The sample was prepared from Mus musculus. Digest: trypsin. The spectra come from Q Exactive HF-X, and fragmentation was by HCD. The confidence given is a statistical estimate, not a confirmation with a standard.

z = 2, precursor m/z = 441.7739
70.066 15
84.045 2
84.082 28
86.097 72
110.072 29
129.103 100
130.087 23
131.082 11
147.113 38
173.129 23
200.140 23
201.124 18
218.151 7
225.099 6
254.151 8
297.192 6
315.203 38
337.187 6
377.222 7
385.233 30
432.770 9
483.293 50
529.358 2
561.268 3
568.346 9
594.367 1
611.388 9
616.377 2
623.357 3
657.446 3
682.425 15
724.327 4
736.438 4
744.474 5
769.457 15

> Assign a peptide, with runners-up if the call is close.
LSAKPAPAK
Confidence: very strong

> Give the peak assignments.
70.066 → immonium P
84.082 → immonium K-NH3
86.097 → immonium L/I
129.103 → y1-H2O
130.087 → y1-NH3
147.113 → y1
173.129 → a2
200.140 → y2-H2O
201.124 → b2
218.151 → y2
254.151 → b3-H2O
297.192 → y3-H2O
315.203 → y3
337.187 → int(PAPA)
385.233 → y8++
432.770 → precursor-H2O++
483.293 → y5
568.346 → b6
594.367 → y6-NH3
611.388 → y6
682.425 → y7
736.438 → b8
769.457 → y8

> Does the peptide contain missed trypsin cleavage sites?
No missed cleavages.

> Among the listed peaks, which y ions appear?
y1, y2, y3, y5, y6, y7 and y8.

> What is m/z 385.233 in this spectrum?
That peak, m/z 385.233, is y8++: the last 8 residues (SAKPAPAK), charge 2+.